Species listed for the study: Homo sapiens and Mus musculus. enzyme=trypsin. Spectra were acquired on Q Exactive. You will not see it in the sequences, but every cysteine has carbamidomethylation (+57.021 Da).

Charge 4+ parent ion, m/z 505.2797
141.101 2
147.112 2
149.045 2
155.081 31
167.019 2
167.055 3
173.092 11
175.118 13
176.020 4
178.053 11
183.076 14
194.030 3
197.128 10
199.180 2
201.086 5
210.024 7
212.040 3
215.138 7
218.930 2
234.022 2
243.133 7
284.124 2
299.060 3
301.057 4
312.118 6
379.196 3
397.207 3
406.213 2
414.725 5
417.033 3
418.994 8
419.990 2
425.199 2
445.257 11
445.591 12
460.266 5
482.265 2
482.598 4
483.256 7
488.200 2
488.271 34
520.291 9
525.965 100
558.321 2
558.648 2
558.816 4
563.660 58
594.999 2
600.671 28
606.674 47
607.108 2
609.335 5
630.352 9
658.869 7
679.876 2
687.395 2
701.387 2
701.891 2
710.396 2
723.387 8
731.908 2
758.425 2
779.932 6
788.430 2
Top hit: EAEILEVLRHPRDWVR
Probability correct: 99%
Calculated mass: 2017.0857 Da; Share of listed intensity explained: 67%; Bonds covered: 10 of 15; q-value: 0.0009; Precursor neutral mass: 2017.090 Da
Peak identities: {"a2+": 173.092, "y1+": 175.118, "b2-H2O+": 183.076, "b2+": 201.086, "int EI-CO": 215.138, "int EI": 243.133, "b3-H2O+": 312.118, "y6-NH3++": 406.213, "y6++": 414.725, "b4-H2O+": 425.199, "y10+++": 445.257, "y10+++ isotope": 445.591, "y3+": 460.266, "y7++": 483.256, "y11+++": 488.271, "y12+++": 525.965, "y13+++": 563.660, "y14+++": 606.674, "y9-NH3++": 609.335, "y15+++": 630.352, "y10-NH3++": 658.869, "y11-NH3++": 723.387, "y11++": 731.908}